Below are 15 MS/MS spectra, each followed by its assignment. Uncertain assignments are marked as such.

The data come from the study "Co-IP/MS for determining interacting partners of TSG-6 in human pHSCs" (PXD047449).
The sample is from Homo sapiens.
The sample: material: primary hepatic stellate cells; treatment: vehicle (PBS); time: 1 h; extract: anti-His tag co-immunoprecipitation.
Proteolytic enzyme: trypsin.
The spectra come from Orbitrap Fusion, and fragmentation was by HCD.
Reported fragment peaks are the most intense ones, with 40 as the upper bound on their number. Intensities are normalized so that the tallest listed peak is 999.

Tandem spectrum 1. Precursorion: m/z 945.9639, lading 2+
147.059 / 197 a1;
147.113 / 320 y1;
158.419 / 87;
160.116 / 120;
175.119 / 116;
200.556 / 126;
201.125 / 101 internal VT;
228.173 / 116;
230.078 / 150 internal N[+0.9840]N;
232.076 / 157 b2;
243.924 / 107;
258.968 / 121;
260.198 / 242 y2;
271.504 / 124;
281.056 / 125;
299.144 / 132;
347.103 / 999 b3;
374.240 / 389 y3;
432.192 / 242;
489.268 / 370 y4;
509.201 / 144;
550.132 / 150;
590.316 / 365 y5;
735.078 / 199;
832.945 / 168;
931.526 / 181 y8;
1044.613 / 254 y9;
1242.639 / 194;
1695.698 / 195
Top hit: C[+71.0371]GDLEEELKNVTN[+0.9840]NLK - very likely, 85%; C[+71.0371]GDLEEELKNVTNN[+0.9840]LK - long shot, 15%
These differ only in where the modification sits.
Modifications: propionamide on C1 and deamidation on N13
Monoisotopic mass: 1889.9041 Da
Error: +4.9 ppm
Neutral mass: 1889.913 Da

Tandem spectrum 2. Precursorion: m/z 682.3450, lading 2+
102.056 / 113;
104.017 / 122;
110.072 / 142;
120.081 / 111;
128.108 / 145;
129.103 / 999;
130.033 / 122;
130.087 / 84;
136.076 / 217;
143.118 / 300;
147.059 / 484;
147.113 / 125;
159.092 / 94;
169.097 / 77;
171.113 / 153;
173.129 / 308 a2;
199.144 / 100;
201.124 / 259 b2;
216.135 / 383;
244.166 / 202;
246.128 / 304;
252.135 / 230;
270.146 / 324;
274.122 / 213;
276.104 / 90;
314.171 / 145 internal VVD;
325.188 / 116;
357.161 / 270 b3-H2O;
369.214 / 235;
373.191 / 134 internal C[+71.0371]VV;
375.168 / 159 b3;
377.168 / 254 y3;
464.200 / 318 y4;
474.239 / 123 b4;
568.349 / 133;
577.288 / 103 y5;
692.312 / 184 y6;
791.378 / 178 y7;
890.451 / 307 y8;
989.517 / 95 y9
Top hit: VTC[+71.0371]VVVDISKDD - near certain, 99%
Modifications: propionamide on C3
Monoisotopic mass: 1362.6701 Da
Error: +3.9 ppm
Neutral mass: 1362.675 Da

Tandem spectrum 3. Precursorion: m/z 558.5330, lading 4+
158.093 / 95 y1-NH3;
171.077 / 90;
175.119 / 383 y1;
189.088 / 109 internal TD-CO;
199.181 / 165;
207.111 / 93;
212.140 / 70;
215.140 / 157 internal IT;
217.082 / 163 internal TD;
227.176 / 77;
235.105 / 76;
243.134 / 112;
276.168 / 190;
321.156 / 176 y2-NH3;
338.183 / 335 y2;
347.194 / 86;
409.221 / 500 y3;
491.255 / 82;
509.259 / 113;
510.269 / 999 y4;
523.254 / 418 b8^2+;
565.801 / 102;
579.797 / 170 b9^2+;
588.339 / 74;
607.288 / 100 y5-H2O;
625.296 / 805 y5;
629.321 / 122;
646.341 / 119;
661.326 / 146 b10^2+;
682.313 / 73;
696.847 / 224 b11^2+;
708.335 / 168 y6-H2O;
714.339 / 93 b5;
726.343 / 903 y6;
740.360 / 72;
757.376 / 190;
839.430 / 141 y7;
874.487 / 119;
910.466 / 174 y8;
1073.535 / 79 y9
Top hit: KRH[+15.9949]EM[+15.9949]PPHIYAITDTAYR - toss-up, 40%; KRHEM[+15.9949]P[+15.9949]PHIYAITDTAYR - long shot, 10%; KRHEM[+15.9949]PP[+15.9949]HIYAITDTAYR - long shot, 10%; another sequence or form - toss-up, 40%
These differ only in where the modification sits.
Neutral mass: 2230.103 Da

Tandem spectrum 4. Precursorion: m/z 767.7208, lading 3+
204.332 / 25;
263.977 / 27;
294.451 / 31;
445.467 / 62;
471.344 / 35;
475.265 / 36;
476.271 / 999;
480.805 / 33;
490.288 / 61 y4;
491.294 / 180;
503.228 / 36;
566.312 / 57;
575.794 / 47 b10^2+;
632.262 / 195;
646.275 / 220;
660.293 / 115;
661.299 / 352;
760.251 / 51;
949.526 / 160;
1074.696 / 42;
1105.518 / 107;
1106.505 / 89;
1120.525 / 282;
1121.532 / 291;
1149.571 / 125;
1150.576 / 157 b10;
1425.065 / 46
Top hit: DTGEYTLELKN[+0.9840]VTGTTSETIK - long shot, 20%; DTGEYTLELKNVTGTTSETIK at M+1 - long shot, 10%; another sequence or form - likely, 70%
A deamidated peptide is hard to tell from a heavier isotope of the unmodified one.
Neutral mass: 2300.141 Da

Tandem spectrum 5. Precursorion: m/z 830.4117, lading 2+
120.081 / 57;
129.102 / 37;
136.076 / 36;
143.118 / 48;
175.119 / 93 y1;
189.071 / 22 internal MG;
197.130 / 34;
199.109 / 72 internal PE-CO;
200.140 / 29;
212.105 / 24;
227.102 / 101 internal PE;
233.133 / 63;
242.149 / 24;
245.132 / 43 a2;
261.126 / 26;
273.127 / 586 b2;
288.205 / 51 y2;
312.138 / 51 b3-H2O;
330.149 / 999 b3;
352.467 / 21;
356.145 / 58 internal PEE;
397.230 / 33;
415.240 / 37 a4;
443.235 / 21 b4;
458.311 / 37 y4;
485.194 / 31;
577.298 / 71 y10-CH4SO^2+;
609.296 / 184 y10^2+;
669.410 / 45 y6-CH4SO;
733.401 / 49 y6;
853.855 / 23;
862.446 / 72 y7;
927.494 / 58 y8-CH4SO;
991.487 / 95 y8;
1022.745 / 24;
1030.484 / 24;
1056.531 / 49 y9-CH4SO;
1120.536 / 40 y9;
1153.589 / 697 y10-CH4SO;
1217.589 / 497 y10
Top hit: [+27.9949]-IMGIPEEEQM[+15.9949]GLLR - very likely, 85%; another sequence or form - long shot, 15%
Modifications: formylation on the N-terminus and oxidation on M10
Monoisotopic mass: 1658.8008 Da
Error: +4.9 ppm
Neutral mass: 1658.809 Da

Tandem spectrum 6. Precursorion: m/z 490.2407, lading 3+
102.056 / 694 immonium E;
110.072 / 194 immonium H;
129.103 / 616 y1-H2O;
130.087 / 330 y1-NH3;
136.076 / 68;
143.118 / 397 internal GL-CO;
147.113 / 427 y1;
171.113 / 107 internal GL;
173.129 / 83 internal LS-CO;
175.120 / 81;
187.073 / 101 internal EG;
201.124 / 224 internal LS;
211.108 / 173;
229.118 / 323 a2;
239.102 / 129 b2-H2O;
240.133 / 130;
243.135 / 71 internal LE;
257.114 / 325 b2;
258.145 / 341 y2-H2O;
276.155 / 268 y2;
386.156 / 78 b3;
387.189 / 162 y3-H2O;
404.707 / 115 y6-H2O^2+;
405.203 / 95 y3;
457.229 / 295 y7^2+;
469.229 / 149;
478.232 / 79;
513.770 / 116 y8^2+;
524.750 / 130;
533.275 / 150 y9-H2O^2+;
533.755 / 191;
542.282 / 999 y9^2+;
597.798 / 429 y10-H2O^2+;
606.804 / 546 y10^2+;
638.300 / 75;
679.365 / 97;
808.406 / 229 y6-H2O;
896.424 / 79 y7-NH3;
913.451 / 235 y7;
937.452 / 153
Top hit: [+27.9949]-DLEGLSQRHEEK - very likely, 85%; another sequence or form - long shot, 15%
Modifications: formylation on the N-terminus
Monoisotopic mass: 1467.6954 Da
Error: +3.3 ppm
Neutral mass: 1467.700 Da

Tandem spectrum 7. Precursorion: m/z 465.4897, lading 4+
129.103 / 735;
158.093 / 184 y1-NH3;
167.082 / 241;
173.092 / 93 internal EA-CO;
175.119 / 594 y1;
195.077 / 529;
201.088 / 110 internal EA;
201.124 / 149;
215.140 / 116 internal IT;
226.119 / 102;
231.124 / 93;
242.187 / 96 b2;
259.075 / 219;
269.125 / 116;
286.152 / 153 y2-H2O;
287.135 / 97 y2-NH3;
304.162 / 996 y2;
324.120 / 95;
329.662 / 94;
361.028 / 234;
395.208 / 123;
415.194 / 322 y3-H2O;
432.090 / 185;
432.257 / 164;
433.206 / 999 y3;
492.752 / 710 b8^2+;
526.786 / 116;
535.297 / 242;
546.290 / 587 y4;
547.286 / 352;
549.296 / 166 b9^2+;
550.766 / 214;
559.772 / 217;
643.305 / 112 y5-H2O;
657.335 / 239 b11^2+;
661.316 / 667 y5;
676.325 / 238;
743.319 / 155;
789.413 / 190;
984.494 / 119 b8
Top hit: LKNKHEAM[+31.9898]ITDLEER - likely, 80%; another sequence or form - long shot, 20%
Neutral mass: 1857.930 Da

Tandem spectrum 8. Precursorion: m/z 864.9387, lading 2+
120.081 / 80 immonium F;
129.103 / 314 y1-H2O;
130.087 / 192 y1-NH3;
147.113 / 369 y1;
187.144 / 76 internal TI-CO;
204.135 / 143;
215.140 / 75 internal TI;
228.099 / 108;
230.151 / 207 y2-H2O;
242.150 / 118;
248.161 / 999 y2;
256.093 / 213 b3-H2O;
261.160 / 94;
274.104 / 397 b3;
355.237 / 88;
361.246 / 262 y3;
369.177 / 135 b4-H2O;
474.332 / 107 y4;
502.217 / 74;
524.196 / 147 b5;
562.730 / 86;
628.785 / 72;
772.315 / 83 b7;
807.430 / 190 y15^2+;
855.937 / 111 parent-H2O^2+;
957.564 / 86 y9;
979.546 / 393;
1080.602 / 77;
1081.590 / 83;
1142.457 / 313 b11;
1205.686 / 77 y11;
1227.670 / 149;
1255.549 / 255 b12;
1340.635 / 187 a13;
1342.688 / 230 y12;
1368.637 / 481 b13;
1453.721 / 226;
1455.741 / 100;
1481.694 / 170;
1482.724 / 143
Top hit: DGTIDFTPGSELLITK with a sodium ion in place of a proton (+21.982 Da); the site is not settled - very likely, 90%
Neutral mass: 1727.863 Da

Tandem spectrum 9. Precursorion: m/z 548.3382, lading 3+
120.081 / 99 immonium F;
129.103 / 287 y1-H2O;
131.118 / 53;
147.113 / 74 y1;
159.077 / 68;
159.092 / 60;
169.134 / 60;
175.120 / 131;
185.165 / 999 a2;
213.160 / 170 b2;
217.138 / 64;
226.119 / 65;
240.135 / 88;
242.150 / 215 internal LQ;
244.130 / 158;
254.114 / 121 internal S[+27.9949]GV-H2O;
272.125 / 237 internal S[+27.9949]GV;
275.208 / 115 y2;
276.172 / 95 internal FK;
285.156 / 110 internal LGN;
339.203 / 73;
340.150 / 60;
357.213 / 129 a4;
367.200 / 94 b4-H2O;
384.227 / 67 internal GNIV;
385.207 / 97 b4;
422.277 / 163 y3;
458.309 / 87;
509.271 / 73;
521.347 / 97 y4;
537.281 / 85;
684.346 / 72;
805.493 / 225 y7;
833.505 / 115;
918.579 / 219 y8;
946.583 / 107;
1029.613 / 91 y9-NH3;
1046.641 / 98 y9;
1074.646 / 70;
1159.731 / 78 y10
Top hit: VIS[+27.9949]GVLQLGNIVFKK - likely, 70%; [+27.9949]-VISGVLQLGNIVFKK - long shot, 15%; another sequence or form - long shot, 15%
These differ only in where the modification sits.
Neutral mass: 1641.993 Da

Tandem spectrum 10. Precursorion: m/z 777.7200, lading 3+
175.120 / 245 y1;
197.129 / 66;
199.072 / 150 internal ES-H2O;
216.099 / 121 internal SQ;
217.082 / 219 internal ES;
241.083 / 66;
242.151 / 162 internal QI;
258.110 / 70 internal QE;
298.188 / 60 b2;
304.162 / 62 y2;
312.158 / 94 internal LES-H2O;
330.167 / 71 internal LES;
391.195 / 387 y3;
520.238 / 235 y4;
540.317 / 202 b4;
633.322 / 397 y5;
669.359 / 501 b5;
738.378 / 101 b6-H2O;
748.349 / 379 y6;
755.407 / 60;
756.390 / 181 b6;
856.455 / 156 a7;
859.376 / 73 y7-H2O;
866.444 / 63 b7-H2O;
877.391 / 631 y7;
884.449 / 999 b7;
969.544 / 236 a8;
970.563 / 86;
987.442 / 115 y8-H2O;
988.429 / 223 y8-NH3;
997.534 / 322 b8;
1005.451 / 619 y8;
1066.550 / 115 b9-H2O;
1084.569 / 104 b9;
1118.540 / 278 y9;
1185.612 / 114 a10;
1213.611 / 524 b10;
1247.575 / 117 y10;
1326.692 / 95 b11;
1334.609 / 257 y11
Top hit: [+27.9949]-IRELESQISELQEDLESER - very likely, 90%
Modifications: formylation on the N-terminus
Monoisotopic mass: 2330.1238 Da
Error: +6.2 ppm
Neutral mass: 2330.138 Da

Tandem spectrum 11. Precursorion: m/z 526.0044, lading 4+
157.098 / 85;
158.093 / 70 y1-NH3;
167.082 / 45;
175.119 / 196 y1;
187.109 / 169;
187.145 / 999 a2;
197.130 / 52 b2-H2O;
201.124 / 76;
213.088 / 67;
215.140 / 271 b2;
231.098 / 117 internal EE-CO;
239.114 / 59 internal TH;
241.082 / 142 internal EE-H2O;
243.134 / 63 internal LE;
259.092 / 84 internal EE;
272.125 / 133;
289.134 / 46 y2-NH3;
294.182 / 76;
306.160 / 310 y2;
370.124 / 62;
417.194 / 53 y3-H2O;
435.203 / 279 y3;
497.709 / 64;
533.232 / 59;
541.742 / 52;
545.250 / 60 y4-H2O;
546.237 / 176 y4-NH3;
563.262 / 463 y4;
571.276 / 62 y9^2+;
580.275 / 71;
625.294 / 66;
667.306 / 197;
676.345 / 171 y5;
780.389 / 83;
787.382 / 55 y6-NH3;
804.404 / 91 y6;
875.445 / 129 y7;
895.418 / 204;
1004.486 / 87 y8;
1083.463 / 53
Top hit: TLEEEAK[+58.0055]THEAQIQEMR - likely, 65%; another sequence or form - long shot, 35%
Neutral mass: 2099.988 Da

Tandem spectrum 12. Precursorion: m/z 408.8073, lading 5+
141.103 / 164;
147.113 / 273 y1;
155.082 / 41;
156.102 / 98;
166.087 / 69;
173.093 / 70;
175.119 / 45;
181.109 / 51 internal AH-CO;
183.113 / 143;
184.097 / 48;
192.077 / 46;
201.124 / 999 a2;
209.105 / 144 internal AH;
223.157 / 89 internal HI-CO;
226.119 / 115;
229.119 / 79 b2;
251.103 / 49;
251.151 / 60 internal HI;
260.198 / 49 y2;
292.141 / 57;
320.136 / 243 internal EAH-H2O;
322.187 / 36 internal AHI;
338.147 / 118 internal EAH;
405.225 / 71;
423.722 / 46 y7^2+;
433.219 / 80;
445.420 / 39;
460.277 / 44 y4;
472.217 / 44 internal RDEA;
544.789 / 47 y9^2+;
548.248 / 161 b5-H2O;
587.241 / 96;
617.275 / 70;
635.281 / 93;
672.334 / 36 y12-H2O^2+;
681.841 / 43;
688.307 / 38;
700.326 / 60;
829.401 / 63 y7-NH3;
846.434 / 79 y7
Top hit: DLEAHIDSANKN[+0.9840]RDEAIK - very likely, 85%; another sequence or form - long shot, 15%
Modifications: deamidation on N12
Monoisotopic mass: 2038.9920 Da
Error: +4.0 ppm
Neutral mass: 2039.000 Da

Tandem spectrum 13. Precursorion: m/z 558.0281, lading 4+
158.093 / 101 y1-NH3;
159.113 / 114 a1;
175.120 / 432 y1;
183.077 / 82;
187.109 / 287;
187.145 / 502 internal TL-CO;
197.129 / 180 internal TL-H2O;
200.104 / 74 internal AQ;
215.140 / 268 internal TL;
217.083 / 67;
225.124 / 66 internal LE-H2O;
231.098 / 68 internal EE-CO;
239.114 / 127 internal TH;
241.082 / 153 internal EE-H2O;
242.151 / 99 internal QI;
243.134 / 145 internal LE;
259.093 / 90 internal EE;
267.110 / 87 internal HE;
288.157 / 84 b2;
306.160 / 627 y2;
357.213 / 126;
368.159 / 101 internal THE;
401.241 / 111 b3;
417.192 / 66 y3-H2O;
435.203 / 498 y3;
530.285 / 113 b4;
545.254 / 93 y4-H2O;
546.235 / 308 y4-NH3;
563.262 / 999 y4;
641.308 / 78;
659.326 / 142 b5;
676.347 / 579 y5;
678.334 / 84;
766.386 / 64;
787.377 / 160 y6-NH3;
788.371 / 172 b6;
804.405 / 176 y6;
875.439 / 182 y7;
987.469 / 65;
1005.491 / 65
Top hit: K[+58.0055]TLEEEAKTHEAQIQEMR - likely, 65%; [+58.0055]-KTLEEEAKTHEAQIQEMR - long shot, 10%; another sequence or form - long shot, 25%
These differ only in where the modification sits.
Neutral mass: 2228.083 Da

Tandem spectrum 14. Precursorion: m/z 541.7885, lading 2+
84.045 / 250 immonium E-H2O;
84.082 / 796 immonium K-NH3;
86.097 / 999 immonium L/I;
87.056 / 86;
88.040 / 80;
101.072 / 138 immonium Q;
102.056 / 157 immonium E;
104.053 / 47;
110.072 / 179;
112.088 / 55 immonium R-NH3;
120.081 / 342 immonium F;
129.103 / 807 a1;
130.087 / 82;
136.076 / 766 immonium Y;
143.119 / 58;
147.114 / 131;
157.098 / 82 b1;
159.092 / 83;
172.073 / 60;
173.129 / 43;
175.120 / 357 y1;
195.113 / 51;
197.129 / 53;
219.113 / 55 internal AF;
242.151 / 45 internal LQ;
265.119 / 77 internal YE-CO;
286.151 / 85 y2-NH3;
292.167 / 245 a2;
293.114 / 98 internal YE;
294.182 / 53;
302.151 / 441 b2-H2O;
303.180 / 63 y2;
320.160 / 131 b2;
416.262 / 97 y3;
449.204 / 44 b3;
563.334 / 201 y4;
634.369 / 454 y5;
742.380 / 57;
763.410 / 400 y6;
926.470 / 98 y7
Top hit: [+27.9949]-KYEAFLQR - toss-up, 60%; K[+27.9949]YEAFLQR - long shot, 30%
These differ only in where the modification sits.
Neutral mass: 1081.562 Da

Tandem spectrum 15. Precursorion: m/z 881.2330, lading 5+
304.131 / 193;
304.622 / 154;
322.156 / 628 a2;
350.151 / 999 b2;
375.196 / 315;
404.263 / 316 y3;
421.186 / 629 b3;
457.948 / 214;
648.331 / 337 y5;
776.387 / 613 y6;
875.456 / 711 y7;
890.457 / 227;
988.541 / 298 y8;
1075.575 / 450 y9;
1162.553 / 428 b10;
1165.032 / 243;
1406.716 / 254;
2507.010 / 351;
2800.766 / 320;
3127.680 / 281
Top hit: YWALGQKDEALEQNIQALEENHQTQEQESLVQEDKTR at M+3 - long shot, 35%; YWALGQKDEALEQNIQALEEN[+0.9840]HQTQEQESLVQEDKTR at M+2 - long shot, 30%; YWALGQKDEALEQNIQALEENHQ[+0.9840]TQEQESLVQEDKTR at M+2 - long shot, 5%; YWALGQKDEALEQNIQALEENHQTQ[+0.9840]EQESLVQEDKTR at M+2 - long shot, 5%; another sequence or form - long shot, 25%
A deamidated peptide is hard to tell from a heavier isotope of the unmodified one.
Neutral mass: 4401.129 Da (M+3 peak)